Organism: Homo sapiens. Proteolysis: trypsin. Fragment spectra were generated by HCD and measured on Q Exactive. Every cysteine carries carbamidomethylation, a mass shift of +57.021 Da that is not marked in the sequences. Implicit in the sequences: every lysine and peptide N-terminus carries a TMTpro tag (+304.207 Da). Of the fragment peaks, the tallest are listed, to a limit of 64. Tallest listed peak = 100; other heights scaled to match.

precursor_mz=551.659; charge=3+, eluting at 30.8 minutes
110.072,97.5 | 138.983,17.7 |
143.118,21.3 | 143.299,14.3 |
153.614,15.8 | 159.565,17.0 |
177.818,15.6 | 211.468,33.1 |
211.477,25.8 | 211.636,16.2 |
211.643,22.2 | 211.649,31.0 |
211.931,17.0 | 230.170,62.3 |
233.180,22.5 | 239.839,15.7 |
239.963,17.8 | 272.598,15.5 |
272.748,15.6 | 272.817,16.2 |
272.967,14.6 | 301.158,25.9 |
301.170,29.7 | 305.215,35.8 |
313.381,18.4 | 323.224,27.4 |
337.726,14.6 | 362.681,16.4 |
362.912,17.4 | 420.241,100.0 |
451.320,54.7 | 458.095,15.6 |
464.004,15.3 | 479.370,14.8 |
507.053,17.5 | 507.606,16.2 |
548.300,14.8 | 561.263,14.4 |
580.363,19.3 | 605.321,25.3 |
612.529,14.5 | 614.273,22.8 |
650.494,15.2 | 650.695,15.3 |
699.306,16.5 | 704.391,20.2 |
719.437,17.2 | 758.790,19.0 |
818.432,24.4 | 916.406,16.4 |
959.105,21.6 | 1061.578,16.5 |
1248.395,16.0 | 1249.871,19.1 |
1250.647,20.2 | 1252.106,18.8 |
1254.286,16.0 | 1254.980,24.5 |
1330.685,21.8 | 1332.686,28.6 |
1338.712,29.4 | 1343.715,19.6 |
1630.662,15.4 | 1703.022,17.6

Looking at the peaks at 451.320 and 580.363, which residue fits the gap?
Gap 129.043: glutamate (E), residue mass 129.043.

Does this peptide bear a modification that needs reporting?
No reportable modification.

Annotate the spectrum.
420.241 → b1+
451.320 → y1+
305.215 → tag ion
605.321 → b3+
818.432 → b5+
704.391 → b4+
580.363 → y2+
719.437 → y3-NH3+
548.300 → b2+

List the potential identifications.
DQGVNVREK
Confidence: 99%
Not ruled out: none found

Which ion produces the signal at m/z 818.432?
The peak at m/z 818.432 belongs to b5+, i.e. the first 5 residues (DQGVN), charge 1+.

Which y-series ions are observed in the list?
y1 and y2.

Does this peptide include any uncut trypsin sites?
The sequence shows 1: after R7.